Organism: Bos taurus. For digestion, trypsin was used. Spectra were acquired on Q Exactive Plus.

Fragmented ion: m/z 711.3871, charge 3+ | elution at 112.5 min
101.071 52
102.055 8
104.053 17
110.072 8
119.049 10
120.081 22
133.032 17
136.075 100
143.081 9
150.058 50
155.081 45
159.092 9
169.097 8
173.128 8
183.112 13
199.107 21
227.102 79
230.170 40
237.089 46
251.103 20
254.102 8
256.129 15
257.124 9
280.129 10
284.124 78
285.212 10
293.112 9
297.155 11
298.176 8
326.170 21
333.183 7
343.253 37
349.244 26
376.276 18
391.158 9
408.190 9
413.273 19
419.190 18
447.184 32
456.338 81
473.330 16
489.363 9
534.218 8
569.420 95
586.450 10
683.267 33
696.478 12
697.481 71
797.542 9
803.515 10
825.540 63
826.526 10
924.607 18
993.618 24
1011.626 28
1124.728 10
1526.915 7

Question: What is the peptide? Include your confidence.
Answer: [TMT6plex]-LLLQQVSLPEVPGEYSM
Certainty: 99%

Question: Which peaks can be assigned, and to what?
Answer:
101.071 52 Q immonium
102.055 8 E immonium
104.053 17 M immonium
110.072 8 ?
119.049 10 ?
120.081 22 ?
133.032 17 ?
136.075 100 Y immonium
143.081 9 ?
150.058 50 y1
155.081 45 internal-PG
159.092 9 ?
169.097 8 ?
173.128 8 ?
183.112 13 ?
199.107 21 internal-PE-CO
227.102 79 internal-PE
230.170 40 tag ion
237.089 46 y2
251.103 20 internal-YS
254.102 8 ?
256.129 15 ?
257.124 9 internal-QQ
280.129 10 ?
284.124 78 internal-PGE
285.212 10 ?
293.112 9 internal-EY
297.155 11 ?
298.176 8 internal-SLP
326.170 21 internal-PEV
333.183 7 ?
343.253 37 b1
349.244 26 ?
376.276 18 ?
391.158 9 ?
408.190 9 ?
413.273 19 ?
419.190 18 ?
447.184 32 internal-PGEY
456.338 81 b2
473.330 16 ?
489.363 9 ?
534.218 8 internal-PGEYS
569.420 95 b3
586.450 10 ?
683.267 33 y6
696.478 12 ?
697.481 71 b4
797.542 9 a5
803.515 10 ?
825.540 63 b5
826.526 10 ?
924.607 18 b6
993.618 24 b7-H2O
1011.626 28 b7
1124.728 10 b8
1526.915 7 ?

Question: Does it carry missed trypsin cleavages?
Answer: No, none.

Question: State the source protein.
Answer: Alpha-2-macroglobulin (A2M, Q7SIH1), residues 1335 to 1351.

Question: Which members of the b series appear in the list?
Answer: b1, b2, b3, b4, b5, b6, b7 and b8.

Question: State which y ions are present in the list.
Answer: y1, y2 and y6.